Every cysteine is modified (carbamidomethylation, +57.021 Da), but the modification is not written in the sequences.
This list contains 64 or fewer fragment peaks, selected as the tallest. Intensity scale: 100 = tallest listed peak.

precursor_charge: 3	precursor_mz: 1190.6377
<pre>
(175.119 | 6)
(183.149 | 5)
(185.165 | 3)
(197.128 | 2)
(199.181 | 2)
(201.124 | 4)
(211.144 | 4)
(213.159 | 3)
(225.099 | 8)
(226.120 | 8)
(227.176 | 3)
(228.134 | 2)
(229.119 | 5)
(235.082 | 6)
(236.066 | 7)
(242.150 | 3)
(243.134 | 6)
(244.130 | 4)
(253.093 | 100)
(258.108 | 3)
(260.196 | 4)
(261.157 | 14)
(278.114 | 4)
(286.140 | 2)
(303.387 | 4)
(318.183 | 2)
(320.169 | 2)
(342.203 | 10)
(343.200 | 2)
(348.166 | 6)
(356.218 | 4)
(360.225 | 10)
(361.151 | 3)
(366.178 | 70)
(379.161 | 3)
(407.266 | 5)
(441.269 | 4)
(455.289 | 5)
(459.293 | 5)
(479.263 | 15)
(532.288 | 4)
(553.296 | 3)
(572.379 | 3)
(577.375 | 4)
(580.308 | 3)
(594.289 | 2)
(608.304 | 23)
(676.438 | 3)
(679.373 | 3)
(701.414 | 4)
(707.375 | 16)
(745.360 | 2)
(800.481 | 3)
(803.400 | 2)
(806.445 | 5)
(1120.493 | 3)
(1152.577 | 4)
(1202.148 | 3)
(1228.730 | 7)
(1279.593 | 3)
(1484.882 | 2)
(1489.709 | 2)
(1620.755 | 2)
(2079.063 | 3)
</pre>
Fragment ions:
y2 261.157
y3 360.225
y4 459.293
y5 572.379
y6 701.414
y7 800.481
y18 2079.063
b2 253.093
b3 366.178
b4 479.263
b5 608.304
b6 707.375
b7 806.445
y2-NH3 244.130
y3-NH3 343.200
b2-H2O 235.082
b3-H2O 348.166
a2 225.099
a5 580.308
internal PL-CO 183.149
internal IV-CO 185.165
internal II-CO 199.181
internal EV-CO 201.124
internal PL 211.144
internal IV 213.159
internal II 227.176
internal EV 229.119
internal QL 242.150
internal IE 243.134
internal IGD 286.140
internal IEV 342.203
internal IIE 356.218
internal IEVV 441.269
internal IIEV 455.289
Best match: DHIIEVVGSSMPLIGDHQDEDKQLIVELVVNK (probable)
Modified residues: none; Molecular formula: C156H257N41O52S; Monoisotopic mass: 3568.8447 Da; Share of listed intensity explained: 77%; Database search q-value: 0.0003; Protein match: Synapsin-1 (SYN1, A0ABI7VZJ9); Organism: Felis catus; Order taken from the database: D1-H2, G8-I14, G15-I25, N31-K32
Likely also present: YNTFGEALKQPDGIAVVGIFLK [z=2] - y2 260.196, b2 278.114, b3 379.161, y3 407.266, y5 577.375, y6 676.438, b10 1152.577, y12 1228.730, y14 1484.882

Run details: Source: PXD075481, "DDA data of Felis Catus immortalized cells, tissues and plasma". Taxon: Felis catus. Sample details: material: brain tissue; health: healthy. For digestion, trypsin was used. Acquisition details: instrument Q Exactive HF, fragmentation HCD.